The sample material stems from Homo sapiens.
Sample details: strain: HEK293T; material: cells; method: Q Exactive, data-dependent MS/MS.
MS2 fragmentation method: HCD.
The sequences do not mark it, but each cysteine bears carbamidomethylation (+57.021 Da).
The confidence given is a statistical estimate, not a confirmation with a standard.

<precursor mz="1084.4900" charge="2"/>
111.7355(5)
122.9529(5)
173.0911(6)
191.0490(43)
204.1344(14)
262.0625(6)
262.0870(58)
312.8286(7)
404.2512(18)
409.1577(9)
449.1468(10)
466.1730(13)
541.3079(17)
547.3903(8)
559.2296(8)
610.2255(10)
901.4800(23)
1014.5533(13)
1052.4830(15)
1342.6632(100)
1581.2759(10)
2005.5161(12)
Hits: {"(+43.01)-M(+15.99)AFGGSSEPCALCSLHSIGK": "99%"}
Theoretical neutral mass: 2166.9496 Da | Error: +7.3 ppm | Organism: Homo sapiens | Precursor neutral mass: 2166.965 Da
Matched peaks: b1 at 191.0490, y2 at 204.1344, b2 at 262.0870, y4 at 404.2512, b3 at 409.1577, b4 at 466.1730, y5 at 541.3079, b6 at 610.2255, y9 at 1014.5533, prec-64^2+ at 1052.4830, y12 at 1342.6632